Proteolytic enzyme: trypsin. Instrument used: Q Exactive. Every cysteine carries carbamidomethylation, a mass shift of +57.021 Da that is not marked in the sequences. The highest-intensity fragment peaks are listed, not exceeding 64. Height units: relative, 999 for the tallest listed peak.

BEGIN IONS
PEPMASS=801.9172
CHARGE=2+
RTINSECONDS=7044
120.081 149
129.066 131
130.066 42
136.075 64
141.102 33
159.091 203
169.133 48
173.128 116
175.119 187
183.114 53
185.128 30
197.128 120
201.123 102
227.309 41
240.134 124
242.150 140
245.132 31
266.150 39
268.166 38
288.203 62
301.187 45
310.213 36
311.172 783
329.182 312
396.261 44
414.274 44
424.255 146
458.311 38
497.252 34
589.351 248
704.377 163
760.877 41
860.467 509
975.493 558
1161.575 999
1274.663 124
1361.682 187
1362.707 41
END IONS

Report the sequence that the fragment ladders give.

From precursor m/z 801.9172 and charge 2+, the neutral mass comes to 1601.820 Da.

y series read C-terminus first; origin at water plus a proton (19.018):
y1 175.119: +156.101 = R
y2 288.203: +113.084 = L/I
y4 458.311: +170.108 = possibly A + V, or G + L/I (order not shown)
y5 589.351: +131.040 = M
y6 704.377: +115.026 = D
y ion 860.467: +156.090 = possibly R, or G + V (order not shown)
y ion 975.493: +115.026 = D
y ion 1161.575: +186.082 = W
y ion 1274.663: +113.088 = L/I
y ion 1361.682: +87.019 = S
Beyond the last y ion, up to the whole peptide (MH+): 241.15 = possibly L/I + Q (order not shown)

Take a proton (1.007) as the start and read the b series from the N-terminus:
b ion 129.066: +128.059 = possibly Q, or A + G (order not shown)
b ion 242.150: +113.084 = L/I
b ion 329.182: +87.032 = S

So far the sequence reads (128.059 Da)LSLWD(156.090 Da)DM(170.108 Da)LR, with masses in place of the unread parts. L is written for L/I.

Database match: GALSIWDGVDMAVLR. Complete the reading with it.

GA accounts for the 128.059 gap (calc. 128.059).
GV accounts for the 156.090 gap (calc. 156.090).
AV accounts for the 170.108 gap (calc. 170.106).
The whole peptide comes to 1601.824 Da, against 1601.820 measured.

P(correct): 0.99
Fragment annotation: y1 at 175.119 | y2 at 288.203 | y4 at 458.311 | y5 at 589.351 | y6 at 704.377 | y8 at 860.467 | y9 at 975.493 | y10 at 1161.575 | y11 at 1274.663 | y12 at 1361.682 | b2 at 129.066 | b3 at 242.150 | b4 at 329.182 | b4-H2O at 311.172 | b5-H2O at 424.255 | a4 at 301.187 | internal LS-CO at 173.128 | internal LS-H2O at 183.114 | internal AL at 185.128 | internal LS at 201.123 | W immonium at 159.091